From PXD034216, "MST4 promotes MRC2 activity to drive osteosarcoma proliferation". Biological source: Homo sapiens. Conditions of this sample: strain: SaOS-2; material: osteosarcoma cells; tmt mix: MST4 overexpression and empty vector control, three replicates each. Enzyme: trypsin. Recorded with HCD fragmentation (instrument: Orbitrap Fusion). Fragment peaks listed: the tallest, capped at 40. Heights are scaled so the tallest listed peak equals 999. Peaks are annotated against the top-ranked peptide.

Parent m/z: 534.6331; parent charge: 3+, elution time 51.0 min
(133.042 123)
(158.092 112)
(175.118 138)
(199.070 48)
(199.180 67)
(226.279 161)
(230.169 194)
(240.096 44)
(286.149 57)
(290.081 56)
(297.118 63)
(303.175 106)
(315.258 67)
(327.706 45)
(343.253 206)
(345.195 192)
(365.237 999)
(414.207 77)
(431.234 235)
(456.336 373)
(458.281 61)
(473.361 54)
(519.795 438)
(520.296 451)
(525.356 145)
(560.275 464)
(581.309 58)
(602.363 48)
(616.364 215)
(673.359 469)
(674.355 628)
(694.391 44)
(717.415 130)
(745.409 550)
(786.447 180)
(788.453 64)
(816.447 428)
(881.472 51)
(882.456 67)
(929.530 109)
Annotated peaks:
- immonium C(cam), 133.04
- y1-NH3, 158.09
- y1, 175.12
- whole tag, 230.17
- y3-NH3, 286.15
- int C(cam)E, 290.08
- y3, 303.18
- a1, 315.26
- b1, 343.25
- y4-NH3, 414.21
- y4, 431.23
- b2, 456.34
- y5, 560.28
- b3, 616.36
- y6, 673.36
- a4, 717.42
- b4, 745.41
- y7, 786.45
- a5, 788.45
- b5, 816.45
- b6, 929.53
Proposed peptide: (tmt)-LIC(cam)EALIEQGAR [very strong, 99%]
Mods: a TMT 6/10/11-plex tag on the N-terminus and carbamidomethylation on C3
Elemental formula: C66[13C]4H121N18[15N]O21S
Protein match: Ankyrin repeat domain-containing protein 50 (ANKRD50, Q9ULJ7)
Location: 861-872
Protein's organism: Homo sapiens
Neutral mass: 1600.877 Da